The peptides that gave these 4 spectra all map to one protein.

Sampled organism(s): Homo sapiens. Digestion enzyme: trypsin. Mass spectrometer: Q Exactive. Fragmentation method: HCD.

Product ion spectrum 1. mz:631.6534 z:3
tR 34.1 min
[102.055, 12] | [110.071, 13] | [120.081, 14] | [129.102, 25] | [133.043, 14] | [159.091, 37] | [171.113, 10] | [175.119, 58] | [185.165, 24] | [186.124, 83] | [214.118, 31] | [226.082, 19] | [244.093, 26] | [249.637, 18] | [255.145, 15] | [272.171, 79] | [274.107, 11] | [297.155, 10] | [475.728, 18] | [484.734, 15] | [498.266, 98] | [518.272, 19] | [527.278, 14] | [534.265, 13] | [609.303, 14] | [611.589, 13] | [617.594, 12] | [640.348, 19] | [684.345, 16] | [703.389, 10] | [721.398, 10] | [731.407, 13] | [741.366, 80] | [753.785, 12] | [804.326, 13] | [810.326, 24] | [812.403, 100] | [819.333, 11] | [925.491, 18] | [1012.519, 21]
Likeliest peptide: ENVKLHC[+57.0215]SIAGWPEPR
Estimated confidence: confident, 99%
Other candidates: n/a
Peak annotations:
102.055  a1
110.071  Imm-H
133.043  Imm-C(cam)
159.091  Imm-W
175.119  y1
186.124  int NV-28
214.118  int NV
226.082  b2-18
244.093  b2
249.637  y4^2+
255.145  y2-17
272.171  y2
475.728  b8-18^2+
484.734  b8^2+
498.266  y4
684.345  y5
703.389  b6-18
721.398  b6
741.366  y6
812.403  y7
925.491  y8
1012.519  y9

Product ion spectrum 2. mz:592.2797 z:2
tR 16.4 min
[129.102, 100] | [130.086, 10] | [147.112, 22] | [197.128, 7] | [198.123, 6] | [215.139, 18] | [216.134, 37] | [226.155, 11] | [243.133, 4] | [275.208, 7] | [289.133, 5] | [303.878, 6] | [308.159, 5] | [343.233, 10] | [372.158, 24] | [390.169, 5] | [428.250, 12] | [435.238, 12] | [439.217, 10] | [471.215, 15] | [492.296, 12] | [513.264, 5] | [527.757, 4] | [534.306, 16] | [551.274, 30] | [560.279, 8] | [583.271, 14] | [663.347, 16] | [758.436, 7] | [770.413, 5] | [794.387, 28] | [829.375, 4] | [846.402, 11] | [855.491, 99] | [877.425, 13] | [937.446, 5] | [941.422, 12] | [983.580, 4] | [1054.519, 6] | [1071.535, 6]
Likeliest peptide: ELM[+15.9949]MEVC[+57.0215]KK
Estimated confidence: confident, 99%
Other candidates: n/a
Peak annotations:
129.102  y1-18
130.086  y1-17
147.112  y1
215.139  a2
243.133  b2
275.208  y2
372.158  b3-18
390.169  b3
435.238  y3
439.217  y7-64^2+
471.215  y7^2+
527.757  y8^2+
534.306  y4
560.279  precursor-64^2+
583.271  precursor-18^2+
663.347  y5
794.387  y6
877.425  y7-64
941.422  y7

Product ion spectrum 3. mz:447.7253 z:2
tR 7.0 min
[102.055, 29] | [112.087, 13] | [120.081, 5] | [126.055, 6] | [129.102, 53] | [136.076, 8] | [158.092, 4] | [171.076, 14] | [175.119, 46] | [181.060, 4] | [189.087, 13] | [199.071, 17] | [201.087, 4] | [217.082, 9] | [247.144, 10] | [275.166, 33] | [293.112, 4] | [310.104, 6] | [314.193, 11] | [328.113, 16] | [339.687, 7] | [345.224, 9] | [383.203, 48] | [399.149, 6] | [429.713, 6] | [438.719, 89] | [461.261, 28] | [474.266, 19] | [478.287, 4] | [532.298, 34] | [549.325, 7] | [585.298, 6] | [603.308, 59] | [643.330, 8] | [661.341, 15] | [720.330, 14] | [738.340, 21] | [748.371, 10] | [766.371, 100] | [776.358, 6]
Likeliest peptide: ESEAFRR
Estimated confidence: confident, 99%
Other candidates: n/a
Peak annotations:
102.055  a1
112.087  Imm-R-17
120.081  Imm-F
158.092  y1-17
175.119  y1
189.087  a2
199.071  b2-18
201.087  int EA
217.082  b2
275.166  y4^2+
314.193  y2-17
328.113  b3-18
339.687  y5^2+
383.203  y6^2+
399.149  b4-18
438.719  precursor-18^2+
461.261  y3-17
478.287  y3
532.298  y4-17
549.325  y4
661.341  y5-17
720.330  b6
748.371  y6-17
Further peaks fit a co-eluting peptide: KYEEVAR (2+, m/z 447.74): y3 345.224, y4 474.266, y5 603.308, y6 766.371

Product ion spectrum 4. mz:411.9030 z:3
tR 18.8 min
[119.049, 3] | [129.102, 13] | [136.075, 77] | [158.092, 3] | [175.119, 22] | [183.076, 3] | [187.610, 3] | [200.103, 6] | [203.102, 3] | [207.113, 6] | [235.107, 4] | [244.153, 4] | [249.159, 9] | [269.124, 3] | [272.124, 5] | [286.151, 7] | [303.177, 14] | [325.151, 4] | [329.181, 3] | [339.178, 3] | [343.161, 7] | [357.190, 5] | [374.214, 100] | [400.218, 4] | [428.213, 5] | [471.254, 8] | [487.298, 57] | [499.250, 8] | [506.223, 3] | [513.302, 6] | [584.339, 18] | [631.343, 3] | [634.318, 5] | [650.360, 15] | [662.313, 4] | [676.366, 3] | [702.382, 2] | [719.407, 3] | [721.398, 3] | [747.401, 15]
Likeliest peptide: IKEAAAYIAQR
Estimated confidence: confident, 98%
Other candidates: n/a
Peak annotations:
136.075  Imm-Y
158.092  y1-17
175.119  y1
187.610  y3^2+
200.103  int AQ
207.113  int AY-28
235.107  int AY
244.153  y4^2+
272.124  int EAA
286.151  y2-17
303.177  y2
329.181  int KEA
343.161  int EAAA
357.190  y3-17
374.214  y3
400.218  int KEAA
487.298  y4
513.302  b5
584.339  b6
650.360  y5
719.407  a7
721.398  y6
747.401  b7

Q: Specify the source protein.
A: Myomesin-1 (MYOM1, P52179).